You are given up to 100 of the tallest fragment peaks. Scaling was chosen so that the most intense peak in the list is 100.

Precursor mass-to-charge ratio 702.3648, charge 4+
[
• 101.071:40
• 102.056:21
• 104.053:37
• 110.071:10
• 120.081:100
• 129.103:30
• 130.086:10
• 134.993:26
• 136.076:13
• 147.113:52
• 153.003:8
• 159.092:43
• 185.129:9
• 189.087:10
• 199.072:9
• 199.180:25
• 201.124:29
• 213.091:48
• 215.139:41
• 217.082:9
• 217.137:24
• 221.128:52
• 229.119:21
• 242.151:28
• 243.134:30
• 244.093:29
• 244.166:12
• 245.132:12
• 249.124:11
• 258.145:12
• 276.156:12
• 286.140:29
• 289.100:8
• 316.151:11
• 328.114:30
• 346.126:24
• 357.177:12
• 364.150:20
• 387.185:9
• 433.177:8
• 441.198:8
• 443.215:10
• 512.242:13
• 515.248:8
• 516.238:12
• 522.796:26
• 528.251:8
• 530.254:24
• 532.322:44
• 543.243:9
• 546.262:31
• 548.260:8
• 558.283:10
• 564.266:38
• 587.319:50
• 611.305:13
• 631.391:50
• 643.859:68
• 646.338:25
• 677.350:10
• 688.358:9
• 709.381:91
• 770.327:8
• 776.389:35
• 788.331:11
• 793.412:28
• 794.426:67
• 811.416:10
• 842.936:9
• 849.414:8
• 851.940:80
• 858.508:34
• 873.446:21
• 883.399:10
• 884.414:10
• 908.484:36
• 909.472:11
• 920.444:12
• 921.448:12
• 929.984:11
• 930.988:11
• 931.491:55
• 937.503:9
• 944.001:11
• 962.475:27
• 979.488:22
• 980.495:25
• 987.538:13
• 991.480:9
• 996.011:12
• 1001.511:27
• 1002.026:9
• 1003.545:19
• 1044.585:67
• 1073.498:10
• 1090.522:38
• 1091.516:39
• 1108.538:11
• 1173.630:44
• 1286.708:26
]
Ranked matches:
1) TFDSLIQDALDGLMLEGENIVSAARK (high)
PTMs: none; Formula: C121H200N32O42S; Error: +2.9 ppm; Explained intensity: 62%; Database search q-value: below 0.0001
Fragment assignments: {"immonium Q": 101.07, "immonium E": 102.06, "immonium M": 104.05, "immonium F": 120.08, "y1-H2O": 129.10, "y1-NH3": 130.09, "y1": 147.11, "internal-AL": 185.13, "internal-SL": 201.12, "internal-LE-CO": 215.14, "internal-LM-CO": 217.14, "a2": 221.13, "internal-LD": 229.12, "internal-IQ": 242.15, "internal-LE": 243.13, "internal-QD": 244.09, "internal-LM": 245.13, "b2": 249.12, "internal-VSA": 258.15, "internal-LDG": 286.14, "internal-DSL": 316.15, "internal-IQD": 357.18, "b3": 364.15, "b4-H2O": 433.18, "y10++": 522.80, "y5": 532.32, "b5-H2O": 546.26, "b5": 564.27, "y11++": 587.32, "y6": 631.39, "y12++": 643.86, "b6": 677.35, "y13++": 709.38, "y15++": 794.43, "y16-H2O++": 842.94, "y16++": 851.94, "y8": 858.51, "y17++": 908.48, "b8": 920.44, "b8 isotope": 921.45, "y18++": 944.00, "b9": 991.48, "y19++": 1001.51, "y10": 1044.59, "y11": 1173.63, "y12": 1286.71}

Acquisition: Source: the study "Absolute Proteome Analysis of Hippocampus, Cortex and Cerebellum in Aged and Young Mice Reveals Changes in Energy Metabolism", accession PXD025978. The sample was sourced from Mus musculus. The sample: strain: C57BL/10J; extract: SDS lysate, MED FASP LysC and trypsin digest. The sample was digested using trypsin. The mass spectrometer used was Q Exactive HF, with HCD as the fragmentation method.